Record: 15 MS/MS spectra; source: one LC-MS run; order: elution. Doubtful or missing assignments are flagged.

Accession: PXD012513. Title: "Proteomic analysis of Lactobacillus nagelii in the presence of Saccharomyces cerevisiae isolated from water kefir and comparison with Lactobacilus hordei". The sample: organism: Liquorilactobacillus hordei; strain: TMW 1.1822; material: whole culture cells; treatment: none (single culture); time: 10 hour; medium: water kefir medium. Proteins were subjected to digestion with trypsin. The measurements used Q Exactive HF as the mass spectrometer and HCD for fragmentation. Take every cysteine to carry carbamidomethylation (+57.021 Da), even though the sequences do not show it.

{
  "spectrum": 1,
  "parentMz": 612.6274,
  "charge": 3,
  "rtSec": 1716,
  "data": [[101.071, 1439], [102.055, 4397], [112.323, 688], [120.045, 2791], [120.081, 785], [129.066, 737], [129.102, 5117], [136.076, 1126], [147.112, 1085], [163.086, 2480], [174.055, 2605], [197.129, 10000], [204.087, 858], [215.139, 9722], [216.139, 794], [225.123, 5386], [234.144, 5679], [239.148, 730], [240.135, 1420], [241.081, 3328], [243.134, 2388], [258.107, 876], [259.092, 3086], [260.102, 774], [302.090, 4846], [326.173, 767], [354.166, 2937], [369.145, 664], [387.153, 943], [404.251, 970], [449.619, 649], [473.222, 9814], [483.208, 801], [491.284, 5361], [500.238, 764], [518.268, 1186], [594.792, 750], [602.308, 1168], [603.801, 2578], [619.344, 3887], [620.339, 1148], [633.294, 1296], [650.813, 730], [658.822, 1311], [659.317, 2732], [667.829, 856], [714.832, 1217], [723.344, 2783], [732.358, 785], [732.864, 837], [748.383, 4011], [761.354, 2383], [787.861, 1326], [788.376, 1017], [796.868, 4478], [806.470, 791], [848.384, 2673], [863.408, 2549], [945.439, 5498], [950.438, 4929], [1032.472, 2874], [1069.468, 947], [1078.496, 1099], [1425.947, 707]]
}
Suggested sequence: ELEEQKQSDEQSGLSK with an M+1 precursor, 0.99
Protein match: Replication initiation control protein YabA (yabA, A0A3S6QNP5) | Location: 54-69 | Measured neutral mass: 1834.860 Da (M+1 peak)
Fragment annotation: 101.07 = imm. Q, 102.06 = a1, 129.10 = y1-H2O, 147.11 = y1, 215.14 = a2, 225.12 = b2-H2O, 234.14 = y2, 241.08 = EE-H2O internal, 243.13 = b2, 258.11 = EQ internal, 259.09 = EE internal, 354.17 = b3-H2O, 387.15 = EEQ internal, 404.25 = y4, 483.21 = b4-H2O, 491.28 = y5, 500.24 = LEEQ internal, 594.79 = y11-H2O++, 602.31 = y6-NH3, 603.80 = y11++, 619.34 = y6, 658.82 = y12-H2O++, 659.32 = y12-NH3++, 667.83 = y12++, 723.34 = y13-H2O++, 732.36 = y13++, 732.86 = y13++ M+1, 748.38 = y7, 787.86 = y14-H2O++, 796.87 = y14++, 863.41 = y8, 950.44 = y9, 1069.47 = b9-H2O, 1078.50 = y10

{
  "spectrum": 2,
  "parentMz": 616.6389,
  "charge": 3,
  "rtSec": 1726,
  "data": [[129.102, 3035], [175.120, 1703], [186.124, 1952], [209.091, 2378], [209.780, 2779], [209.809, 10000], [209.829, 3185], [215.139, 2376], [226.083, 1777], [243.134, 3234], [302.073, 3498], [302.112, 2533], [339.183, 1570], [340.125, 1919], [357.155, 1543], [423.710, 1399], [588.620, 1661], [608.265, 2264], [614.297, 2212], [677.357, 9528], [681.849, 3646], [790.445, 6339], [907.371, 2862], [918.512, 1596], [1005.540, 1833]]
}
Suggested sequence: QNNQGAQTSQISDATKR with an M+1 precursor, 0.90
Protein match: Lysozyme (BSQ49_01875, A0A3Q8CL19) | Location: 37-53 | Measured neutral mass: 1846.895 Da (M+1 peak)
Fragment annotation: 175.12 = y1, 226.08 = b2-NH3, 339.18 = y6++, 340.13 = b3-NH3, 357.16 = b3, 677.36 = y6, 681.85 = y13++, 790.45 = y7, 918.51 = y8, 1005.54 = y9

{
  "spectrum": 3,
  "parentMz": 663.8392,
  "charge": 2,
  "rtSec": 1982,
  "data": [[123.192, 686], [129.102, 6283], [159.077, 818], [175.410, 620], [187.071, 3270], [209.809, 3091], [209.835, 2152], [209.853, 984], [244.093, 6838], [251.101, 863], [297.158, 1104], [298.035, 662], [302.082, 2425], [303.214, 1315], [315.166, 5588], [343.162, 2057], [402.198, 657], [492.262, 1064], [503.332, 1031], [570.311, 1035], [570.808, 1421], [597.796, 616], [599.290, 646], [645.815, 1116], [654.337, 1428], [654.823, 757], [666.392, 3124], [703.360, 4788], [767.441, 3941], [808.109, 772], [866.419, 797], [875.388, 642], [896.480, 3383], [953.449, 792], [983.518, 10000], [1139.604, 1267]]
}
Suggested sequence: GEGVSETYTVRK with an M+1 precursor, 0.99
Protein match: Large ribosomal subunit protein bL19 (rplS, A0A3Q8CT32) | Location: 52-63 | Measured neutral mass: 1325.664 Da (M+1 peak)
Fragment annotation: 129.10 = y1-H2O, 159.08 = a2, 187.07 = b2, 244.09 = b3, 303.21 = y2, 315.17 = a4, 343.16 = b4, 492.26 = y8++, 503.33 = y4, 570.31 = y10++, 570.81 = y10++ M+1, 654.34 = precursor-H2O++, 654.82 = precursor-NH3++, 666.39 = y5, 767.44 = y6, 896.48 = y7, 983.52 = y8, 1139.60 = y10

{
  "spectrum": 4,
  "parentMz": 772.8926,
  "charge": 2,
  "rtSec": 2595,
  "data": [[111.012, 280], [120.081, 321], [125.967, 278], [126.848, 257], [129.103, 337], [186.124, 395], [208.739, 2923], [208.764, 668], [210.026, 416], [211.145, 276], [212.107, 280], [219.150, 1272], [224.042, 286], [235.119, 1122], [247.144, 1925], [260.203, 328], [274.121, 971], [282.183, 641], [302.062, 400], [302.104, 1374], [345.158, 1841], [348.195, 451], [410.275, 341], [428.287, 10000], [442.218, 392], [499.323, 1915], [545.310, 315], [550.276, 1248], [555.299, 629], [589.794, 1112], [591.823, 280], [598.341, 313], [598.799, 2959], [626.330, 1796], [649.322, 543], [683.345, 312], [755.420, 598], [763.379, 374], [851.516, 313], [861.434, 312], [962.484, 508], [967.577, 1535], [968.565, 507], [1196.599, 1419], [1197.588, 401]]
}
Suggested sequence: FVTPHTTEEQNLK with an M+1 precursor, 0.90
Protein match: Aminopeptidase (BSQ49_00620, A0A3S6QR89) | Location: 592-604 | Measured neutral mass: 1543.771 Da (M+1 peak)
Fragment annotation: 120.08 = imm. F, 129.10 = y1-H2O, 219.15 = a2, 247.14 = b2, 348.20 = b3, 550.28 = y9++, 589.79 = y10-H2O++, 598.80 = y10++, 649.32 = y11++, 683.35 = b6, 763.38 = precursor-H2O++, 861.43 = y7, 962.48 = y8, 1196.60 = y10

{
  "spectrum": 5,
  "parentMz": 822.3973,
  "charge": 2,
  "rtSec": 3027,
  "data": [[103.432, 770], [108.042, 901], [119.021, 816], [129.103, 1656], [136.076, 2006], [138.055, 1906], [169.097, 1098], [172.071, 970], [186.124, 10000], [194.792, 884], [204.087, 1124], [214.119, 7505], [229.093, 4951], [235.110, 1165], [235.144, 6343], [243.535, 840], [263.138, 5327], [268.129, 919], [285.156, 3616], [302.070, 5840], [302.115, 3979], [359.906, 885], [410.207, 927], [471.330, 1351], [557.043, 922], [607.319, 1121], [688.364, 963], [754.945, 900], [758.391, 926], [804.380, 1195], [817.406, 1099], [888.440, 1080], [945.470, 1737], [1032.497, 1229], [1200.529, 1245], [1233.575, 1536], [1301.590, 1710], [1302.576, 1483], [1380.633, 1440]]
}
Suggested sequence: VYFSNSGAEANEGAVK with an M+1 precursor, 0.90
Protein match: (S)-3-amino-2-methylpropionate transaminase (BSQ49_08915, A0A3S6QVI1) | Location: 101-116 | Measured neutral mass: 1642.780 Da (M+1 peak)
Fragment annotation: 129.10 = y1-H2O, 136.08 = imm. Y, 235.14 = a2, 263.14 = b2, 410.21 = b3, 688.36 = y7, 817.41 = y8, 888.44 = y9, 945.47 = y10, 1032.50 = y11, 1233.58 = y13, 1380.63 = y14

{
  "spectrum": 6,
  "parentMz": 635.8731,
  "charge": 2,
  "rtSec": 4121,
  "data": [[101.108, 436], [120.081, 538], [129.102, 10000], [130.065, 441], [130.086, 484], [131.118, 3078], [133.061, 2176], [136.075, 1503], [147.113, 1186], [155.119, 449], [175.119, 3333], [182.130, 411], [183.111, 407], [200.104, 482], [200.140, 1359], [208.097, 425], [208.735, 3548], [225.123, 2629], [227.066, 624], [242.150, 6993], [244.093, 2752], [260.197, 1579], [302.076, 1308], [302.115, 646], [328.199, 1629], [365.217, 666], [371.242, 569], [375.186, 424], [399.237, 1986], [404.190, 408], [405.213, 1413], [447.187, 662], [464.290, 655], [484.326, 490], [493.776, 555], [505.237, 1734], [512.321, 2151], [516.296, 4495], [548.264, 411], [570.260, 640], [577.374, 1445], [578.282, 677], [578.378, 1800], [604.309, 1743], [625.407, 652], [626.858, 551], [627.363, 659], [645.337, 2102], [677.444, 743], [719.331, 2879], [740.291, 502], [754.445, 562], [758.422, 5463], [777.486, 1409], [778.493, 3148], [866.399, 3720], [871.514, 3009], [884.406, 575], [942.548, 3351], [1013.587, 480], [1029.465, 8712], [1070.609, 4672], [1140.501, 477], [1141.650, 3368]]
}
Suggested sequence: KAGAAILEPIMR with an M+1 precursor, 0.99
Protein match: Elongation factor G (fusA, A0A3Q8C8L0) | Location: 597-608 | Measured neutral mass: 1269.732 Da (M+1 peak)
Fragment annotation: 101.11 = a1, 175.12 = y1, 182.13 = b2-H2O, 183.11 = b2-NH3, 200.10 = AGA internal, 200.14 = b2, 328.20 = b4, 371.24 = a5, 399.24 = b5, 484.33 = a6, 512.32 = b6, 516.30 = y4, 625.41 = b7, 626.86 = precursor-NH3++, 627.36 = precursor-NH3++ M+1, 645.34 = y5, 754.45 = b8, 758.42 = y6, 871.51 = y7, 942.55 = y8, 1013.59 = y9, 1070.61 = y10, 1141.65 = y11

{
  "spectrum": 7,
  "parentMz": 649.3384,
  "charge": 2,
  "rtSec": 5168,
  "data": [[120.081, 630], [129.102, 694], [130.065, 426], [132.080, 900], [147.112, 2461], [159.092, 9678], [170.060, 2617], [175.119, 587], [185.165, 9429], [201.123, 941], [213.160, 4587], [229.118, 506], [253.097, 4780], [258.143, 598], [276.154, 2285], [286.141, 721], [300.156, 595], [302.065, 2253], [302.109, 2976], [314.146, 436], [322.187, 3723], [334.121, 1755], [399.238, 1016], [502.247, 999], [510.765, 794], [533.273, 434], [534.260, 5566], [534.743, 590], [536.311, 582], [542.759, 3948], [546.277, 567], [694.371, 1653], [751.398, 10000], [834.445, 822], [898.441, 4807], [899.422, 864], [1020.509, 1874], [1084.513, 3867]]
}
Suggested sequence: LVWM[+15.9949]GGTFLEK with an M+1 precursor, 0.99
Protein match: ABC transporter substrate-binding protein (BSQ49_11385, A0A3S6QRP2) | Location: 150-160 | Measured neutral mass: 1296.662 Da (M+1 peak)
Fragment annotation: 120.08 = imm. F, 129.10 = y1-H2O, 147.11 = y1, 159.09 = imm. W, 185.17 = a2, 213.16 = b2, 258.14 = y2-H2O, 276.15 = y2, 334.12 = WM[+15.9949] internal, 399.24 = b3, 536.31 = y4, 542.76 = y9++, 546.28 = b4, 694.37 = y6, 751.40 = y7, 898.44 = y8, 1020.51 = y9-CH4SO, 1084.51 = y9

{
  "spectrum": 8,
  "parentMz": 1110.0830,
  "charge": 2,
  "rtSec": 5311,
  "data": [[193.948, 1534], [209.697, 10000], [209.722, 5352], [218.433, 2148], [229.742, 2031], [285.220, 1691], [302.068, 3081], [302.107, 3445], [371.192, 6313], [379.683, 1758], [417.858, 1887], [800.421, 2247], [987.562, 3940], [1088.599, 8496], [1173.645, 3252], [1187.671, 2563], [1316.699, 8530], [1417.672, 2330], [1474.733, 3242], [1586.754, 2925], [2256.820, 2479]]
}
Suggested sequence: IQELMTSVEVTPTLSANGVTK with an M+1 precursor, 0.90
Protein match: Aldehyde-alcohol dehydrogenase (BSQ49_09535, A0A3Q8CY04) | Location: 836-856 | Measured neutral mass: 2218.151 Da (M+1 peak)
Fragment annotation: 371.19 = b3, 987.56 = y10, 1088.60 = y11, 1187.67 = y12, 1316.70 = y13

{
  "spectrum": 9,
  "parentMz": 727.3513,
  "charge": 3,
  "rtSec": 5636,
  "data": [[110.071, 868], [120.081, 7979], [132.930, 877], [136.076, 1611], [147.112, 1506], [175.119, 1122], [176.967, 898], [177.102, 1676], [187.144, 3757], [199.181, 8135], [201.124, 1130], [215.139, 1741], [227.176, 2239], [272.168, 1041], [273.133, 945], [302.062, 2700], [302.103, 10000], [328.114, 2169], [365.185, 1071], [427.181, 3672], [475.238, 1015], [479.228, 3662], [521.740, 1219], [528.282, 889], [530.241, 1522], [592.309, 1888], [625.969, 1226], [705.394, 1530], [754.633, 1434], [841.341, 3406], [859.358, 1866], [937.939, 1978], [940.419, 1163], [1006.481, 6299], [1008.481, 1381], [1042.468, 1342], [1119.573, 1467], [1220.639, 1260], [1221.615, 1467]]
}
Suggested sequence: HYIADDGSVTIDDALLNSMK with an M+2 precursor, 0.90
Protein match: Glutamine--fructose-6-phosphate aminotransferase [isomerizing] (glmS, A0A3S6QRI9) | Location: 273-292 | Measured neutral mass: 2179.032 Da (M+2 peak)
Fragment annotation: 110.07 = imm. H, 136.08 = imm. Y, 147.11 = y1, 273.13 = a2, 365.19 = y3, 479.23 = y4, 530.24 = b10++, 592.31 = y5, 705.39 = y6, 841.34 = b8-H2O, 859.36 = b8, 940.42 = b9-H2O, 1006.48 = y9, 1119.57 = y10

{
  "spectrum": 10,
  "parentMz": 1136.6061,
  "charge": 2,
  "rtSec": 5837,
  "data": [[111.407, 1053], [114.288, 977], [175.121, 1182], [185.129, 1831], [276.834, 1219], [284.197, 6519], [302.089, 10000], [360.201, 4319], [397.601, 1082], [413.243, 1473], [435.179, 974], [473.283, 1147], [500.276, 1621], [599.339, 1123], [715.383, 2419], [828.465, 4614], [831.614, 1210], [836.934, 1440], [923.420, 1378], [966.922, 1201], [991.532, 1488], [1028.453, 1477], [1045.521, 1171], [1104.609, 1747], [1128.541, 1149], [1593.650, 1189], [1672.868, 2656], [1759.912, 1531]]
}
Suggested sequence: LAVVESPVEQDLYLNQLANR with an M+1 precursor, 0.99
Protein match: DNA primase (dnaG, A0A3S6QPB3) | Location: 402-421 | Measured neutral mass: 2271.198 Da (M+1 peak)
Fragment annotation: 175.12 = y1, 185.13 = b2, 284.20 = b3, 360.20 = y3, 473.28 = y4, 599.34 = b6, 715.38 = y6, 828.47 = y7, 836.93 = y14++, 991.53 = y8, 1104.61 = y9, 1672.87 = y14, 1759.91 = y15

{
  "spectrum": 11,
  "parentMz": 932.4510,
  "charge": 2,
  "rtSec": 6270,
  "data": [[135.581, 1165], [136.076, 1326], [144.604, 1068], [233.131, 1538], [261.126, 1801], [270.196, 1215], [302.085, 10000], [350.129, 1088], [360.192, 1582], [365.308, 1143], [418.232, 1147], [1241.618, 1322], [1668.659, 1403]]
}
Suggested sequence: M[+15.9949]LVDFLNDYYQANLK with an M+1 precursor, 0.60
Measured neutral mass: 1862.887 Da (M+1 peak)
Fragment annotation: 136.08 = imm. Y, 233.13 = a2, 261.13 = b2, 360.19 = b3, 1241.62 = y10

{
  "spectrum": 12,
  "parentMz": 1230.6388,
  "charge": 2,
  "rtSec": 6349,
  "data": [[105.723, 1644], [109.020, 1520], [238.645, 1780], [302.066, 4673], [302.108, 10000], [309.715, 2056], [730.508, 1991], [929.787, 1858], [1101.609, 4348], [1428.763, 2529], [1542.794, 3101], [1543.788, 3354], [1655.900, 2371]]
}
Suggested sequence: YNGLVEQLGGPETPGIGFGLGVER with an M+1 precursor, 0.55 or YN[+0.9840]GLVEQLGGPETPGIGFGLGVER, 0.05
Measured neutral mass: 2459.263 Da (M+1 peak)
Fragment annotation (top candidate): 1101.61 = y11, 1428.76 = y14, 1542.79 = y16, 1543.79 = y16 M+1, 1655.90 = y17

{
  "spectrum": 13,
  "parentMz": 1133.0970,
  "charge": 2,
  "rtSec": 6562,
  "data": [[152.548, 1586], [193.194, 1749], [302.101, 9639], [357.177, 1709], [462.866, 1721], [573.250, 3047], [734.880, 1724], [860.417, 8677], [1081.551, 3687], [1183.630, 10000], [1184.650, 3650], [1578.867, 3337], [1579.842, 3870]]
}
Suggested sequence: SEIQDLPQGLPIIPDEFQPK with an M+1 precursor, 0.60
Measured neutral mass: 2264.179 Da (M+1 peak)
Fragment annotation: 357.18 = IQD internal, 573.25 = b5, 860.42 = y7, 1081.55 = b10, 1183.63 = y10, 1578.87 = y14

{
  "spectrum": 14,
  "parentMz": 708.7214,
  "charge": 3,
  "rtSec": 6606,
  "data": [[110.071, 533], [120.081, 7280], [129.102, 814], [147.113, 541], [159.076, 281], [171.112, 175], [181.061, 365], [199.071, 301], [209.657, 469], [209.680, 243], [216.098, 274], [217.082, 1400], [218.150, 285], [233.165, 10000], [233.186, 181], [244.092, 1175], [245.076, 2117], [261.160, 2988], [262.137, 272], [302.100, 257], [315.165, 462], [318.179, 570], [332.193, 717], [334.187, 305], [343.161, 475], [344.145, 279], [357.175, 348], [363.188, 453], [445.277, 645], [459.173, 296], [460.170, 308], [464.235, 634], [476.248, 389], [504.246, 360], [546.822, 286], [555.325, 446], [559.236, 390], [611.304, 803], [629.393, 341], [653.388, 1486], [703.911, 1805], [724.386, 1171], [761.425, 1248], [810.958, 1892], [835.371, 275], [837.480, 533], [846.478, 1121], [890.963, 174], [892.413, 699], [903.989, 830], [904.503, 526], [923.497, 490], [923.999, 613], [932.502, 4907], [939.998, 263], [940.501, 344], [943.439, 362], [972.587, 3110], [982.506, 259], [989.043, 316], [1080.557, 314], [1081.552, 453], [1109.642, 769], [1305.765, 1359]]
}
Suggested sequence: FLGN[+0.9840]AVDTPVHPFVAILGGAK, 0.99
Protein match: Phosphoglycerate kinase (pgk, A0A3Q8C902) | Location: 183-203 | Measured neutral mass: 2123.142 Da
Fragment annotation: 110.07 = imm. H, 120.08 = imm. F, 129.10 = y1-H2O, 147.11 = y1, 171.11 = LG internal, 199.07 = DT-H2O internal, 217.08 = DT internal, 218.15 = y2, 233.17 = a2, 244.09 = GN[+0.9840]A internal, 261.16 = b2, 315.17 = y4-NH3, 318.18 = b3, 332.19 = y4, 334.19 = PVH internal, 343.16 = GN[+0.9840]AV internal, 357.18 = LGN[+0.9840]A internal, 445.28 = y5, 476.25 = a5, 504.25 = b5, 555.33 = y11++, 629.39 = y7, 653.39 = y13++, 703.91 = y14++, 761.43 = y15++, 810.96 = y16++, 846.48 = y17++, 903.99 = y18++, 923.50 = y19-H2O++, 924.00 = y19-H2O++ M+1, 932.50 = y19++, 972.59 = y10, 989.04 = y20++, 1109.64 = y11, 1305.77 = y13

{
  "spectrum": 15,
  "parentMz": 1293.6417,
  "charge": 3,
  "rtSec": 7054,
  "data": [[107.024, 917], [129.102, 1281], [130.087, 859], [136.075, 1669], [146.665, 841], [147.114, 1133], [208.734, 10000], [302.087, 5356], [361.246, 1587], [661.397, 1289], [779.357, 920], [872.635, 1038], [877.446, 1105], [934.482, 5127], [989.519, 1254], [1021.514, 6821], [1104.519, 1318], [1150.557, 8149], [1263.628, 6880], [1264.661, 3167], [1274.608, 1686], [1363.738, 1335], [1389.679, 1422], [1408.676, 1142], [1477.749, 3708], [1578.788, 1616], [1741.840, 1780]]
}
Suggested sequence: VFDDEAAKLDGIDYLAQGTLYTDVIESGTDTAQTIK with an M+2 precursor, 0.90
Protein match: GMP synthase [glutamine-hydrolyzing] (guaA, A0A3S6QRI0) | Location: 313-348 | Measured neutral mass: 3877.903 Da (M+2 peak)
Fragment annotation: 129.10 = y1-H2O, 130.09 = y1-NH3, 136.08 = imm. Y, 147.11 = y1, 361.25 = y3, 661.40 = y6, 877.45 = y8, 934.48 = y9, 1021.51 = y10, 1104.52 = b10, 1150.56 = y11, 1263.63 = y12, 1274.61 = b12, 1389.68 = b13, 1477.75 = y14, 1578.79 = y15, 1741.84 = y16